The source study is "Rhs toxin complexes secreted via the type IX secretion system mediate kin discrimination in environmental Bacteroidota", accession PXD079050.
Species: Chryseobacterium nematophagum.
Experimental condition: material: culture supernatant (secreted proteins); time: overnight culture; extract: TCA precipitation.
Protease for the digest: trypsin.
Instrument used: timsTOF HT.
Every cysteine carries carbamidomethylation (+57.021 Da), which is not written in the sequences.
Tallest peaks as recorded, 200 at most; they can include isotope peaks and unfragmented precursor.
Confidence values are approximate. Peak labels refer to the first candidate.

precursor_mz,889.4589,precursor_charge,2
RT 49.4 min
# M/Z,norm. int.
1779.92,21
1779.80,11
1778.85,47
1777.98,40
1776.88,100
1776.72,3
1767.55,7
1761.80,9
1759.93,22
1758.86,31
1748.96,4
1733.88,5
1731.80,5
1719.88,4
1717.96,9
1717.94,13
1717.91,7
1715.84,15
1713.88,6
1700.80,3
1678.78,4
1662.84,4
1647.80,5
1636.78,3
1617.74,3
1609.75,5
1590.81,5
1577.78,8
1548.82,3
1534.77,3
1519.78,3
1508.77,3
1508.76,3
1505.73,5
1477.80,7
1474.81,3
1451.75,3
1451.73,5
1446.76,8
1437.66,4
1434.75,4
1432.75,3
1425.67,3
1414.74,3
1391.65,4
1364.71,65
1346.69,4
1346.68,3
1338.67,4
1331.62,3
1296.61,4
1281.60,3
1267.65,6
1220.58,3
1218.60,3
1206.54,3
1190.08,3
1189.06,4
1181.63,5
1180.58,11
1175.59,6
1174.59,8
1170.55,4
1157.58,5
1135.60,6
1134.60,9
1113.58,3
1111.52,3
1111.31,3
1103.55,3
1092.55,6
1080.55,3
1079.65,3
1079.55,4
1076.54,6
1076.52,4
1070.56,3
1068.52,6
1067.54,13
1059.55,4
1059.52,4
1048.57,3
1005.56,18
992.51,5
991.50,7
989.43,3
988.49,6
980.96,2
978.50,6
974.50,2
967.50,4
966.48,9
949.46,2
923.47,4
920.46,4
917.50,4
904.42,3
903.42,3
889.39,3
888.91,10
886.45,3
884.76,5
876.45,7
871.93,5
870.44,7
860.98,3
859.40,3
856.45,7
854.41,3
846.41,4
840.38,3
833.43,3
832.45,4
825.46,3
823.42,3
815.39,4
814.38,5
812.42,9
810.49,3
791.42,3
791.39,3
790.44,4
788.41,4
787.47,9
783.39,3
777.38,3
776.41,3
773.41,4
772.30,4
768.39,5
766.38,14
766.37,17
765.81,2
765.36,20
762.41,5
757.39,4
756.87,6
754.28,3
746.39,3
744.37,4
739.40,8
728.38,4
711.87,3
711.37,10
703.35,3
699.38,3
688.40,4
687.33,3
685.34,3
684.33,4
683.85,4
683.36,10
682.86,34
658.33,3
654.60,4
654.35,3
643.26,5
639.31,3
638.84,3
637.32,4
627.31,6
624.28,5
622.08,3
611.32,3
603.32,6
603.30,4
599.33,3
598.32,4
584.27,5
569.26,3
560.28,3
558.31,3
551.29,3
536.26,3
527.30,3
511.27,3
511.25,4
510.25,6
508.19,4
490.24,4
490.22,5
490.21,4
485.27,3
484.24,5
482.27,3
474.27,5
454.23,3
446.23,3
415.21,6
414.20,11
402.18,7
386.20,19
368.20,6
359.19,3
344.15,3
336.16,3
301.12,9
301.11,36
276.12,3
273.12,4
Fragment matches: y4 = 490.22, y5 = 603.30, y6 = 766.38, y8 = 966.48, y9 = 1067.54, y11 = 1267.65, y12 = 1364.71, y12++ = 682.86, y13 = 1477.80, y13++ = 739.40, b3 = 301.11, b4 = 414.20, b7 = 711.37, b8 = 812.42, y8-NH3 = 949.46, y12-H2O = 1346.69, b11-H2O = 1157.58, a3 = 273.12, a4 = 386.20, b4 M+1 = 415.21, y12++ M+1 = 683.36
Candidate sequences:
- GENLPSLTSLYLDNNK: confident, 99%
Chemical formula: C77H124N20O28; Mass error: +7.8 ppm; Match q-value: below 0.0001; From protein: Leucine-rich repeat domain-containing protein (D1632_07175, A0A3M7LBI9); Location: 113-128; Neutral mass: 1776.903 Da